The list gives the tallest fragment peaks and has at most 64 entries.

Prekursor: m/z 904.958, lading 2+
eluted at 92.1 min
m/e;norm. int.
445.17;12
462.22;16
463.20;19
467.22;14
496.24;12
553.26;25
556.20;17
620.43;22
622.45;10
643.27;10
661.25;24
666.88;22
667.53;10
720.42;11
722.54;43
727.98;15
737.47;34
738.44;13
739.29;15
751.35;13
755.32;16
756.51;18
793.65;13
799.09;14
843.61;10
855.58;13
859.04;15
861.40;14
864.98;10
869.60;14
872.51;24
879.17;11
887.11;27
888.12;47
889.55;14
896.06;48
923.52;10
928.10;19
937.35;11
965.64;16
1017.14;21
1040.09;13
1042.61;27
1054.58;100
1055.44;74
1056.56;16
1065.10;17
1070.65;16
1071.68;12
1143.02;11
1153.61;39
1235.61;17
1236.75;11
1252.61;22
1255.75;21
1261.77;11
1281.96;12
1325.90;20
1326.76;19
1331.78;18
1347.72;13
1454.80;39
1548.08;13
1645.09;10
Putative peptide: QLLEATVGQFM[Oxidation]IEADK
Conf.: very strong, 99%
Elemental formula: C79H129N19O27S; Monoisotopic mass: 1807.9026 Da; Share of listed intensity explained: 37%; Backbone bonds with an ion: 6 of 15; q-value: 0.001; Source protein: Cyclic di-AMP receptor B (darB, O31698); Organism: Bacillus subtilis; Cleavage: one end was not made by the enzyme; Residues the ladder does not order: Q1-L3, E4-T6, G8-Q9, M11-I12, E13-K16
Annotation: y4 (462.22), y6 (722.54), y13(2+) (727.98), b7-H2O (737.47), y7 (869.60), prec-H2O(2+) (896.06), b9-NH3 (923.52), y9 (1054.58), y9 isotope (1055.44), b10-NH3 (1070.65), b10-NH3 isotope (1071.68), y10 (1153.61), b12 (1347.72), y13 (1454.80)

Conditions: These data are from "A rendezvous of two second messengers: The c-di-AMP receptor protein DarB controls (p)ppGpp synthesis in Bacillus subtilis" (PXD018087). The material is from Bacillus subtilis subsp. subtilis str. 168. Sample conditions: strain: 168; material: affinity pull-down eluate; extract: SDS-PAGE gel band, in-gel trypsin digest. Protease used: trypsin. Ion dissociation was performed by CID. Low-resolution MS/MS; allow 0.5 m/z on fragment masses.